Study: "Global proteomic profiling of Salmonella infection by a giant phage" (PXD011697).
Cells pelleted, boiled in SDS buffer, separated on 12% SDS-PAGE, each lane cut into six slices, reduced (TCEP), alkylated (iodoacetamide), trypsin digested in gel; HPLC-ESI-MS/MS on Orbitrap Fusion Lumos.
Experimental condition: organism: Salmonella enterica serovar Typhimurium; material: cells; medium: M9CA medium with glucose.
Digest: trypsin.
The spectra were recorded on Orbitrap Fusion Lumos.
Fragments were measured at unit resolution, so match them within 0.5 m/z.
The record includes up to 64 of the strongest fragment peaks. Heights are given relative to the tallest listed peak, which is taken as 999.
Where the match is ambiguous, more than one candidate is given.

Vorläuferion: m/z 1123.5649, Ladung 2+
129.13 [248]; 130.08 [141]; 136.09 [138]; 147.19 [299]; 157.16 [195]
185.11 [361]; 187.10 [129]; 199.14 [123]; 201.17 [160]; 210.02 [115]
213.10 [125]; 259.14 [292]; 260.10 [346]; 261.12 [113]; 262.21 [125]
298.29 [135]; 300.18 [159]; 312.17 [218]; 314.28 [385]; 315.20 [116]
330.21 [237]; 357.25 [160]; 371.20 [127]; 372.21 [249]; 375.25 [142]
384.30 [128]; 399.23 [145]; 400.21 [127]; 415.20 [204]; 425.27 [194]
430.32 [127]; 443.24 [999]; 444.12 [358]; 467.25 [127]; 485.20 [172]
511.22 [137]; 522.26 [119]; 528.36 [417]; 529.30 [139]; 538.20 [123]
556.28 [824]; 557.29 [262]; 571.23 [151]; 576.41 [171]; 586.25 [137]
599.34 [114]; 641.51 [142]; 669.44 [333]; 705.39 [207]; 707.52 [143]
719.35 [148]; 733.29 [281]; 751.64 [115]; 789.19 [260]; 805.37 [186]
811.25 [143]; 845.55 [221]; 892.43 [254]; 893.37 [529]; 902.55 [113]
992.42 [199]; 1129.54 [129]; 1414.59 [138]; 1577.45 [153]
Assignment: LAEEIIYGVEHVSTGASN[+0.9840]DIK
ID confidence: medium, 80%
Fragment matches: y1-H2O = 129.13 | Y immonium = 136.09 | y1 = 147.19 | a2 = 157.16 | b2 = 185.11 | y2 = 260.10 | b3 = 314.28 | y3-H2O = 357.25 | y3 = 375.25 | a4 = 415.20 | b4-H2O = 425.27 | b4 = 443.24 | b4 isotope = 444.12 | a5 = 528.36 | b5-H2O = 538.20 | b5 = 556.28 | b5 isotope = 557.29 | a6 = 641.51 | b6 = 669.44 | y7 = 705.39 | y9 = 893.37 | y17++ = 902.55 | y10 = 992.42 | y11 = 1129.54 | y14 = 1414.59